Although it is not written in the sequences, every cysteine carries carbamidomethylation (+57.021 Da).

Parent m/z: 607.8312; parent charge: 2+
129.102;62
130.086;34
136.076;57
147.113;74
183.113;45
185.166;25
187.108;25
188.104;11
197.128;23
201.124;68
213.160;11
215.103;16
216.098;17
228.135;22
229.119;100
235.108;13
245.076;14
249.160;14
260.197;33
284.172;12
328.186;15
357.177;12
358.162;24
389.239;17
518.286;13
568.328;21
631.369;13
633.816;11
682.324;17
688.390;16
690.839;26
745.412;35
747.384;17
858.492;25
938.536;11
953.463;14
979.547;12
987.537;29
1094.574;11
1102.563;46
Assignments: 147.11 [y1], 129.10 [y1-18], 130.09 [y1-17], 216.10 [b2], 284.17 [y2], 188.10 [a2]
Leading candidate: NTDIINFIHK
How sure: 0.60
Measured neutral mass: 1213.648 Da
Likely interfering peptide: LDVLNGDDYKEEGILK, 3+, precursor 607.65. Ions: 229.12 [b2], 260.20 [y2], 328.19 [b3], 688.39 [y6], 979.55 [y8], 1094.57 [y9]

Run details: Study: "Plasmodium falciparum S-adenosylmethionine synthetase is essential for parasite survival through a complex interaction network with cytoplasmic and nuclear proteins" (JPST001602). Experimental condition: organism: Plasmodium falciparum; strain: NF54; extract: streptavidin pull-down of biotinylated proteins; method: nanoLC-MS/MS Orbitrap Exploris 480 DDA positive mode. The digesting enzyme was trypsin. Fragmentation was done with HCD.